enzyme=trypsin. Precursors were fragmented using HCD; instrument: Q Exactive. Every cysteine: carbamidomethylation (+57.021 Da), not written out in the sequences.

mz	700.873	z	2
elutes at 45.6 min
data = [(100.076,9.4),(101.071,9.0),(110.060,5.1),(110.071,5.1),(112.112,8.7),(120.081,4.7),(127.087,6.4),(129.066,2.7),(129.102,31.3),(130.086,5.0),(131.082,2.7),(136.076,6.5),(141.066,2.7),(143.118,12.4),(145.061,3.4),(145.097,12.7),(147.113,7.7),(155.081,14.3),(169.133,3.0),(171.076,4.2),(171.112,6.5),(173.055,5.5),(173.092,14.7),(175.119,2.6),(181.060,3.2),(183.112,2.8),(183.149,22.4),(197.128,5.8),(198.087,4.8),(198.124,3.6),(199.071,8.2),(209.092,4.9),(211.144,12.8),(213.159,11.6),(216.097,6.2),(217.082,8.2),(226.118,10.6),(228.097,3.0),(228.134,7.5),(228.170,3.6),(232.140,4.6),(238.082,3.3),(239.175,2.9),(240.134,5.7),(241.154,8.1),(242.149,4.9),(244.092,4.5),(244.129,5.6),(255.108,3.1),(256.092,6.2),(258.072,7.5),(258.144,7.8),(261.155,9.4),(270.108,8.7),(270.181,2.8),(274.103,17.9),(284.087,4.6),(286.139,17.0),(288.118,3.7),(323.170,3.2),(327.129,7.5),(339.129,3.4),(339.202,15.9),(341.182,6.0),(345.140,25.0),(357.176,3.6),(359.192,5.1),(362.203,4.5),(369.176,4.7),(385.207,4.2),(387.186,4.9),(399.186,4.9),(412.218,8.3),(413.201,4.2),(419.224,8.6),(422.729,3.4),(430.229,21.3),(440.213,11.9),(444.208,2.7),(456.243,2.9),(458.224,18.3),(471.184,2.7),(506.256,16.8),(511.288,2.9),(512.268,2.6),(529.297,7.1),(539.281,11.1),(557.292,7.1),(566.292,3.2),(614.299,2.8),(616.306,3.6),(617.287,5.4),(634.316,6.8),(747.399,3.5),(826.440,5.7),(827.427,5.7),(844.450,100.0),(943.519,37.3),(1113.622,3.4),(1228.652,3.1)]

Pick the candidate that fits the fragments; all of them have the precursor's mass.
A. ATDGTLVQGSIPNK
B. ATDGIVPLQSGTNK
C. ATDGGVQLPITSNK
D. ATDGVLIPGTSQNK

ATDGIVPLQSGTNK, listed as B. The counts of b and y ions that match are 7 for A, 17 for B, 7 for C and 12 for D.

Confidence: 0.99
Interpreted peaks: 147.113 = y1; 261.155 = y2; 362.203 = y3; 419.224 = y4; 506.256 = y5; 634.316 = y6; 747.399 = y7; 844.450 = y8; 422.729 = y8++; 943.519 = y9; 1113.622 = y11; 1228.652 = y12; 173.092 = b2; 288.118 = b3; 345.140 = b4; 458.224 = b5; 557.292 = b6; 129.102 = y1-H2O; 130.086 = y1-NH3; 244.129 = y2-NH3; 616.306 = y6-H2O; 617.287 = y6-NH3; 826.440 = y8-H2O; 827.427 = y8-NH3; 155.081 = b2-H2O; 270.108 = b3-H2O; 327.129 = b4-H2O; 440.213 = b5-H2O; 539.281 = b6-H2O; 145.097 = a2; 430.229 = a5; 529.297 = a6; 143.118 = GI-CO internal; 145.061 = SG internal; 169.133 = VP-CO internal; 171.112 = GI internal; 173.055 = DG internal; 183.149 = PL-CO internal; 197.128 = VP internal; 198.087 = QS-H2O internal; 199.071 = TD-H2O internal; 211.144 = PL internal; 213.159 = IV internal; 216.097 = QS internal; 217.082 = TD internal; 242.149 = LQ internal; 256.092 = TDG-H2O internal; 270.181 = GIV internal; 274.103 = TDG internal; 286.139 = DGI internal; 339.202 = PLQ internal; 385.207 = DGIV internal; 387.186 = TDGI internal; 101.071 = imm(Q)